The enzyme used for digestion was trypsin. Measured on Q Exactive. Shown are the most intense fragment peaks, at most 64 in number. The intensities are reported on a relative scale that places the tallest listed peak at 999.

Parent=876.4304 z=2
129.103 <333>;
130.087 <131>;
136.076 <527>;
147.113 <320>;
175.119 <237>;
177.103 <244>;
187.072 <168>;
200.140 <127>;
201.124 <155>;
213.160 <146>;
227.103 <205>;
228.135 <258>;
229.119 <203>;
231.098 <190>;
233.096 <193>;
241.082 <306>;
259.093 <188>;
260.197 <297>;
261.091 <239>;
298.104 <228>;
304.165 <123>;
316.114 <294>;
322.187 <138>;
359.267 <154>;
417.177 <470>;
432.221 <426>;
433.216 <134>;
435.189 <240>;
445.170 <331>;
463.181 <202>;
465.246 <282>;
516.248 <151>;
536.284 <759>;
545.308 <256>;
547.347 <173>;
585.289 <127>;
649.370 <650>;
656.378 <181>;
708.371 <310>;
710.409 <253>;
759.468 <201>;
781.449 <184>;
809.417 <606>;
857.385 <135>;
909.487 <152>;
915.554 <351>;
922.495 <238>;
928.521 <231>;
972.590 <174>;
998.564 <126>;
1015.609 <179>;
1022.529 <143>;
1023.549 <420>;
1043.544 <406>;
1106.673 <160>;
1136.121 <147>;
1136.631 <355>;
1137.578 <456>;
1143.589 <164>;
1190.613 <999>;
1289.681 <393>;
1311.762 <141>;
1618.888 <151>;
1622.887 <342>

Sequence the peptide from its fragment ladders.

The precursor appears at m/z 876.4304 with charge 2+; its neutral mass is 1750.846 Da.

y ions: C-terminus first, starting mass water plus a proton (19.018):
y1 147.113: +128.095 = K
y2 260.197: +113.084 = L/I
y3 359.267: +99.070 = V
y5 547.347: +188.080 = a mass that would fit G + M, or S + T
y6 710.409: +163.062 = Y
y7 781.449: +71.040 = A
y8 928.521: +147.072 = F
y9 1043.544: +115.023 = D
y10 1190.613: +147.069 = F
y11 1289.681: +99.068 = V
MH+ minus the last y ion: 462.17 = a gap of unknown composition

b-ion series, N-terminus onward, starting at 1.007 (a proton):
b2 259.093: +258.086 = possibly E + E
b3 316.114: +57.021 = G
b4 463.181: +147.067 = F

What the steps support is [258.086 Da]GFVFDFAY[188.080 Da]VLK; they leave the rest open. Read L as L or I.

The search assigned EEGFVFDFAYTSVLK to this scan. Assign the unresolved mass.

- EE: calculated 258.085, observed 258.086
- TS: calculated 188.080, observed 188.080
Total: 1750.845 Da calculated, 1750.846 Da from the precursor.

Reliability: confident, 99%
Identified fragments:
* 129.103 = y1-H2O
* 130.087 = y1-NH3
* 136.076 = Imm-Y
* 147.113 = y1
* 231.098 = a2
* 241.082 = b2-H2O
* 259.093 = b2
* 260.197 = y2
* 298.104 = b3-H2O
* 304.165 = GFV internal
* 316.114 = b3
* 359.267 = y3
* 433.216 = EGFV internal
* 435.189 = a4
* 445.170 = b4-H2O
* 463.181 = b4
* 547.347 = y5
* 710.409 = y6
* 781.449 = y7
* 928.521 = y8
* 1043.544 = y9
* 1190.613 = y10
* 1289.681 = y11